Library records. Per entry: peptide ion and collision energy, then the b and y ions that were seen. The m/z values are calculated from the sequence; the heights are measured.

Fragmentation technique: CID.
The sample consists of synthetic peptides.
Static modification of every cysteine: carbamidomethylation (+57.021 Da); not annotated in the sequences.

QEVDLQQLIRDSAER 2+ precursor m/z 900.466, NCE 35
BEGIN PEAKS
664.868 100.0 = y11++;
462.231 29.0 = y4;
771.915 25.8 = y13++;
1338.701 19.4 = b11;
577.258 6.5 = y5;
1625.813 6.5 = b14;
722.381 3.2 = y12++
END PEAKS

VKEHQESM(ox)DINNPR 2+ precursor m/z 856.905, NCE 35
BEGIN PEAKS
613.342 100.0 = y5;
678.802 78.6 = y11++;
1100.468 57.1 = b9;
1091.479 50.0 = y9;
962.436 42.8 = y8;
743.323 35.7 = y12++;
751.373 35.7 = b6;
1219.537 35.7 = y10;
807.370 28.6 = y13++;
500.258 21.4 = y4;
728.369 21.4 = y6;
1441.638 21.4 = b12;
272.172 14.3 = y2;
386.215 14.3 = y3;
494.272 14.3 = b4;
622.331 14.3 = b5;
1213.552 14.3 = b10;
1356.596 14.3 = y11;
875.404 7.1 = y7
END PEAKS

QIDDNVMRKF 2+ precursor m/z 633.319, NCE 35
BEGIN PEAKS
550.779 100.0 = b9++;
486.732 31.7 = b8++;
680.391 31.7 = y5;
450.282 22.2 = y3;
586.247 15.9 = b5;
972.457 15.9 = b8;
294.181 12.7 = y2;
569.290 12.7 = y9++;
794.434 12.7 = y6;
1100.552 11.1 = b9;
581.323 7.9 = y4;
816.356 7.9 = b7;
472.204 6.3 = b4;
242.150 4.8 = b2;
357.177 4.8 = b3;
340.699 3.2 = y5++;
455.234 3.2 = y7++;
512.748 3.2 = y8++;
685.315 3.2 = b6;
1024.488 3.2 = y8;
909.461 1.6 = y7;
1137.572 1.6 = y9
END PEAKS

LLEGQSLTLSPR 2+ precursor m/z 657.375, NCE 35
BEGIN PEAKS
359.204 100.0 = y3;
573.336 75.0 = y5;
773.452 51.0 = y7;
1087.574 50.0 = y10;
955.546 46.0 = b9;
958.532 46.0 = y9;
544.291 32.0 = y10++;
272.172 30.0 = y2;
472.288 24.0 = y4;
1042.578 24.0 = b10;
686.420 22.0 = y6;
741.414 22.0 = b7;
541.298 17.0 = b5;
842.462 14.0 = b8;
227.175 13.0 = b2;
901.510 13.0 = y8;
600.833 11.0 = y11++;
628.330 9.0 = b6;
356.218 8.0 = b3;
413.239 4.0 = b4;
479.769 4.0 = y9++;
451.259 3.0 = y8++
END PEAKS

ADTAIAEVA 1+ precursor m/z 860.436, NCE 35
BEGIN PEAKS
771.388 100.0 = b8;
672.320 21.0 = b7;
543.277 4.0 = b6;
472.240 3.0 = b5
END PEAKS

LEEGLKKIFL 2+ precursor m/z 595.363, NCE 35
BEGIN PEAKS
529.816 100.0 = b9++;
538.821 98.6 = y9++;
474.300 90.4 = y8++;
911.556 57.5 = b8;
818.550 41.1 = y7;
279.170 34.3 = y2;
520.349 30.1 = y4;
243.134 27.4 = b2;
798.472 26.0 = b7;
648.444 21.9 = y5;
947.592 21.9 = y8;
542.282 13.7 = b5;
409.779 12.3 = y7++;
399.740 9.6 = b7++;
456.282 9.6 = b8++;
670.377 8.2 = b6;
372.177 6.8 = b3;
429.198 5.5 = b4;
381.268 4.1 = y6++;
761.528 4.1 = y6;
392.254 2.7 = y3;
1058.625 2.7 = b9;
1076.635 2.7 = y9
END PEAKS

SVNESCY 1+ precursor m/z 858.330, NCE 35
BEGIN PEAKS
677.256 100.0 = b6;
672.229 97.4 = y5;
517.225 41.6 = b5;
430.193 31.2 = b4;
429.144 26.0 = y3;
342.112 22.1 = y2;
558.186 11.7 = y4;
301.151 3.9 = b3
END PEAKS

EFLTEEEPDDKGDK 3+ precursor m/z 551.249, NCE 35
BEGIN PEAKS
631.773 100.0 = y11++;
516.728 53.0 = y9++;
581.249 46.0 = y10++;
688.315 21.0 = y12++;
387.685 15.0 = y7++;
452.206 10.0 = y8++
END PEAKS